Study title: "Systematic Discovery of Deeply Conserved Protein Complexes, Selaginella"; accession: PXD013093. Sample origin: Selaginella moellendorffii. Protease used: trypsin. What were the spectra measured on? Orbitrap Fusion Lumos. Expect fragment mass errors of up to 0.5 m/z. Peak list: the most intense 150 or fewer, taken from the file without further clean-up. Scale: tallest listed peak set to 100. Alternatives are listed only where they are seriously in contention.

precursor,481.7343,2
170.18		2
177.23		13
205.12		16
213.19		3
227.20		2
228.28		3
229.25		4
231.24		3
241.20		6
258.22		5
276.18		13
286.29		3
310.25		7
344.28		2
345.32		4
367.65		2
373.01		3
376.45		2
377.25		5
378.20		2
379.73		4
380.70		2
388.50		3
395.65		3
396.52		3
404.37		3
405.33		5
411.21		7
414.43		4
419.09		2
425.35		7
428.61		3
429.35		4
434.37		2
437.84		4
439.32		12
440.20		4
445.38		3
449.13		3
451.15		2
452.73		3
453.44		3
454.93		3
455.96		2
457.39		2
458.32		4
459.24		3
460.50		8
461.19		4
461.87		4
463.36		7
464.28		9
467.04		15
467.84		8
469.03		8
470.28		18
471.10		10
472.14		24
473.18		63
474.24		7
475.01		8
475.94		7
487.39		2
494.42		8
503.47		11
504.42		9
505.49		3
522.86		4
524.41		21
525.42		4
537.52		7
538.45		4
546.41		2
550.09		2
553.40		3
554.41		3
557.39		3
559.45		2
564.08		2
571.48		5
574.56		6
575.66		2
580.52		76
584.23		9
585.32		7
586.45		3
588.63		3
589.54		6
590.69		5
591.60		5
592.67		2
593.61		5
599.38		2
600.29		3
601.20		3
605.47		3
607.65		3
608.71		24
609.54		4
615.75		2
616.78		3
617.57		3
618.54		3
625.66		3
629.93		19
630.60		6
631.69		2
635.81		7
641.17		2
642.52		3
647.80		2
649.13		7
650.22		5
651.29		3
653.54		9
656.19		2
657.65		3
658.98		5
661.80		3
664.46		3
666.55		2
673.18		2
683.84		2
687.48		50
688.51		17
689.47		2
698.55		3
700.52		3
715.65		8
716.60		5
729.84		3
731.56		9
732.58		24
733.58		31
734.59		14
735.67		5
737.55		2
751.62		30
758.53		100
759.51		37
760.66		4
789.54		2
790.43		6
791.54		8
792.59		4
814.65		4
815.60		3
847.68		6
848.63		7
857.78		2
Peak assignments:
| m/z | ion |
|---|---|
| 310.25 | y2 |
| 425.35 | y3 |
| 524.41 | y4 |
| 687.48 | y5 |
| 758.53 | y6 |
| 205.12 | b2 |
| 276.18 | b3 |
| 439.32 | b4 |
| 653.54 | b6 |
| 258.22 | b3-H2O |
| 177.23 | a2 |
| 473.18 | prec-H2O++ |
| 440.20 | b4 iso1 |
| 525.42 | y4 iso1 |
| 688.51 | y5 iso1 |
| 759.51 | y6 iso1 |
Sequence: GFAYVDYK 99%
Modifications: none
Calculated mass: 961.4545 Da
Mass error: -0.5 ppm
Matched intensity: 33%
Precursor neutral mass: 961.454 Da
Residues whose order the peaks leave open: G1-F2, Y7-K8